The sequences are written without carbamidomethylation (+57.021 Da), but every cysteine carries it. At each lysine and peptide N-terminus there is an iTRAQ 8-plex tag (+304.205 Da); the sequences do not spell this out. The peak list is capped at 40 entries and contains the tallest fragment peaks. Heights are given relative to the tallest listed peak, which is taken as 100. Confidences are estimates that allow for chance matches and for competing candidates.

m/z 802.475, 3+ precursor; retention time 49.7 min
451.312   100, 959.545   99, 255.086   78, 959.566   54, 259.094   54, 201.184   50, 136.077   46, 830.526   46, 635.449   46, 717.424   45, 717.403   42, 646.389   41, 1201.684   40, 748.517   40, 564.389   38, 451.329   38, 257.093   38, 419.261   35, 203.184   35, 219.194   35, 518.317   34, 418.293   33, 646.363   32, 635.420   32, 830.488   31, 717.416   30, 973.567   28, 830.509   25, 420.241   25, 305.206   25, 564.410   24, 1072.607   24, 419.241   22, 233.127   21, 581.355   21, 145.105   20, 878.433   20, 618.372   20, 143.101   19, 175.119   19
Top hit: NVQALEIELQSQLALK
Certainty: very high
Modifications: only the fixed ones | Calculated monoisotopic mass: 2404.4151 Da | Matched intensity: 34% | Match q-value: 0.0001 | From protein: Keratin, type I cytoskeletal 10 (KRT10, P13645) | Protein positions: 371-386 | Organism: Homo sapiens | Neutral mass: 2404.403 Da | Order not shown by the fragments: I7-E8, L9-Q12
Identified fragments: 419.261 -> b1, 451.312 -> y1, 518.317 -> b2, 564.410 -> y2, 635.449 -> y3, 646.389 -> b3, 717.416 -> b4, 748.517 -> y4, 830.509 -> b5, 959.545 -> b6, 1201.684 -> b8

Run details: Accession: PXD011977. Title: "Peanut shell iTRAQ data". The sample was prepared from Arachis hypogaea. The sample: run type: fraction series; material: shell; extract: high-pH reversed-phase peptide fraction; itraq channels: mixed treatment conditions. The digesting enzyme was trypsin. Which instrument? TripleTOF 5600.